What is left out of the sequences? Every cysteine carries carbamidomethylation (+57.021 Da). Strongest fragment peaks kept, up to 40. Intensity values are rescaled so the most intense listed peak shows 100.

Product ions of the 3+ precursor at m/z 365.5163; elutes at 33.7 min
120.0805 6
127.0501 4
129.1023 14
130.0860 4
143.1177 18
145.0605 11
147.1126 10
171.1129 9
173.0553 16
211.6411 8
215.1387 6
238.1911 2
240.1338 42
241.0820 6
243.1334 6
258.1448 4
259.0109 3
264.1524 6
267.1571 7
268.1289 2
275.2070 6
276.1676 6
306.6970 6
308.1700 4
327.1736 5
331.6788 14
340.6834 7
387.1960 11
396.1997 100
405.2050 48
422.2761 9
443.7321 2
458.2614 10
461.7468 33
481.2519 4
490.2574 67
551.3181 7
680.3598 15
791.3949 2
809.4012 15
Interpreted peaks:
y1: 147.11
y2: 275.21
y3: 422.28
y3^2: 211.64
y4: 551.32
y5: 680.36
y5^2: 340.68
y6: 809.40
y6^2: 405.21
y7^2: 461.75
y8^2: 490.26
y8^3: 327.17
b2: 173.06
y1-H2O: 129.10
y1-NH3: 130.09
y4-H2O^2: 267.16
y5-H2O^2: 331.68
y6-H2O: 791.39
y6-H2O^2: 396.20
y8-H2O^2: 481.25
b3-H2O: 268.13
a2: 145.06
a3: 258.14
internal-GL-CO: 143.12
internal-GL: 171.11
internal-LE-CO: 215.14
internal-LE: 243.13
internal-FK: 276.17
imm F: 120.08
ID: N[Deamidated]GLEEEFKK (confidence 0.99)
Modifications: deamidation on N1
Chemical formula: C48H75N11O18
Calculated monoisotopic mass: 1093.5292 Da
Precursor error: -1.9 ppm
Protein: Receptor-type tyrosine-protein phosphatase alpha (PTPRA, P18433)
Residues: 531-539
Measured neutral mass: 1093.527 Da
Order taken from the database: none

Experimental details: The sample derives from Homo sapiens. Method used for fragmentation: HCD.